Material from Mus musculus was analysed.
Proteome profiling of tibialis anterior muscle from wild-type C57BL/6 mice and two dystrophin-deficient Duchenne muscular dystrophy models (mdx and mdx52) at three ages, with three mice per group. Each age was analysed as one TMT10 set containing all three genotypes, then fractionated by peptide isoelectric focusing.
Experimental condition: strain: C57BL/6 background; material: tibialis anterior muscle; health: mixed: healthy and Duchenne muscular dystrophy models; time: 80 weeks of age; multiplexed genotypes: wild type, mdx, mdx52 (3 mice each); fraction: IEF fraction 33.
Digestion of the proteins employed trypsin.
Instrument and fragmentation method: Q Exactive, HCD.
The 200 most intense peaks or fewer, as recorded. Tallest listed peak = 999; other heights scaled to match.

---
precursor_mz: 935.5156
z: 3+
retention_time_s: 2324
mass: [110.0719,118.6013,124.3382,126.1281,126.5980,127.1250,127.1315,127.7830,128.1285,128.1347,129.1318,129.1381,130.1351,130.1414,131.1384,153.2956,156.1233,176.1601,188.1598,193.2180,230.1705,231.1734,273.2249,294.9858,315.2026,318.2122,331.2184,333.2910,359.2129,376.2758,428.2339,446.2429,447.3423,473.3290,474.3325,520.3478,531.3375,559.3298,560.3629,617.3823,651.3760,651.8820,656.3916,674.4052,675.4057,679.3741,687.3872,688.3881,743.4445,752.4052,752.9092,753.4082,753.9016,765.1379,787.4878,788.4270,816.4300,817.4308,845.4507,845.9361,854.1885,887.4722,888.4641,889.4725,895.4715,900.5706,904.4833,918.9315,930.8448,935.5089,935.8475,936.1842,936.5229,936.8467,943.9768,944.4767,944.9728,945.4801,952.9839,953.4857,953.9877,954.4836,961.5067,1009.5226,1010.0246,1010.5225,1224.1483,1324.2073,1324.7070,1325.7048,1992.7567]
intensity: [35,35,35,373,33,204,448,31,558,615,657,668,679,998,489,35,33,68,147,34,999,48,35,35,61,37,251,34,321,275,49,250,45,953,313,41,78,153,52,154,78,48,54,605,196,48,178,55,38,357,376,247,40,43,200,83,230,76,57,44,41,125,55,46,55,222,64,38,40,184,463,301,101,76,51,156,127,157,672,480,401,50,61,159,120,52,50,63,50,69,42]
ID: [TMT6plex]-ESLQEAGK[TMT6plex]SDANTDLIGGSPK[TMT6plex]
Probability correct: 99%
Modified residues: a TMT 6/10/11-plex tag on the N-terminus, a TMT 6/10/11-plex tag on K8 and a TMT 6/10/11-plex tag on K21
Error: +2.8 ppm
Matched intensity: 87%
Backbone bonds with an ion: 16 of 20
Protein: Monocarboxylate transporter 1 (Slc16a1, P53986)
Residues: 212-232
Observed mass: 2803.525 Da
Order not shown by the fragments: G7-K8, S9-D10, A11-T13
Fragment ions:
m/z 126.1281: reporter
m/z 127.1250: reporter
m/z 127.1315: reporter
m/z 128.1285: reporter
m/z 128.1347: reporter
m/z 129.1318: reporter
m/z 129.1381: reporter
m/z 130.1351: reporter
m/z 130.1414: reporter
m/z 131.1384: reporter
m/z 230.1705: tag ion
m/z 231.1734: tag ion M+1
m/z 331.2184: a1
m/z 359.2129: b1
m/z 376.2758: y1
m/z 428.2339: b2-18
m/z 446.2429: b2
m/z 473.3290: y2
m/z 474.3325: y2 M+1
m/z 531.3375: a3
m/z 559.3298: b3
m/z 560.3629: y3
m/z 617.3823: y4
m/z 651.3760: b8^2
m/z 651.8820: b8^2 M+1
m/z 656.3916: y5-18
m/z 674.4052: y5
m/z 675.4057: y5 M+1
m/z 687.3872: b4
m/z 688.3881: b4 M+1
m/z 752.4052: b10^2
m/z 752.9092: b10^2 M+1
m/z 753.4082: b10^2 M+2
m/z 787.4878: y6
m/z 816.4300: b5
m/z 817.4308: b5 M+1
m/z 887.4722: b6
m/z 895.4715: b13^2
m/z 900.5706: y7
m/z 935.5089: p^3
m/z 935.8475: p^3 M+1
m/z 936.1842: p^3 M+2
m/z 936.5229: p^3 M+3
m/z 943.9768: b14-18^2
m/z 952.9839: b14^2
m/z 953.4857: b14^2 M+1
m/z 953.9877: b14^2 M+2
m/z 954.4836: b14^2 M+3
m/z 1009.5226: b15^2
m/z 1010.0246: b15^2 M+1
m/z 1010.5225: b15^2 M+2